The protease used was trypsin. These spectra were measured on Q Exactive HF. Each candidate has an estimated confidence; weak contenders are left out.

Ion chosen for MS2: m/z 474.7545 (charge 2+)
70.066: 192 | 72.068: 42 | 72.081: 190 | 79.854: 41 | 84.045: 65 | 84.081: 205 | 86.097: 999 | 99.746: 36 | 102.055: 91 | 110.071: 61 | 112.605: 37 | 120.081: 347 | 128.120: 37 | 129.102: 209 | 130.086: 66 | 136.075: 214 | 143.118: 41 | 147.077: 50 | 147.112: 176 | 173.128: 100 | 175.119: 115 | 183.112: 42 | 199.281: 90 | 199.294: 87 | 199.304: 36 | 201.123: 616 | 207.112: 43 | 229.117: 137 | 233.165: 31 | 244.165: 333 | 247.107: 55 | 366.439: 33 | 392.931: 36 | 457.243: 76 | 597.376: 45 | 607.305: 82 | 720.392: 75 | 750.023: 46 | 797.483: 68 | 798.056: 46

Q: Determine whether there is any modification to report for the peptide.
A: No, none to report.

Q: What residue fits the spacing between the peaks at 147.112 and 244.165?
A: The separation is 97.053, consistent with proline (P) at residue mass 97.053.

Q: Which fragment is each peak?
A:
147.112 y1 +K
244.165 y2 +P
607.305 y5 +SFE
720.392 y6 +L
229.117 b2 +DL
129.102 y1-H2O
130.086 y1-NH3
201.123 a2
70.066 imm. P
84.045 imm. E-H2O
84.081 imm. K-NH3
86.097 imm. L/I
102.055 imm. E
120.081 imm. F

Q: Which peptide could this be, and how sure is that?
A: DLLSFEPK
Certainty: 90%

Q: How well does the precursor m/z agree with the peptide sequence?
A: Theoretical m/z = 474.7555, thus error = -2.1 ppm.

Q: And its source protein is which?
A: Geranylgeranyl transferase type-2 subunit alpha (G4VDB2), residues 433 to 440.

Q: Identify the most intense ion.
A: Identity of m/z 86.097: imm. L/I - the immonium ion of leucine or isoleucine.

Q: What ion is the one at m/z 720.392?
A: m/z 720.392 is due to y6, that is, the last 6 residues (LSFEPK), charge 1+.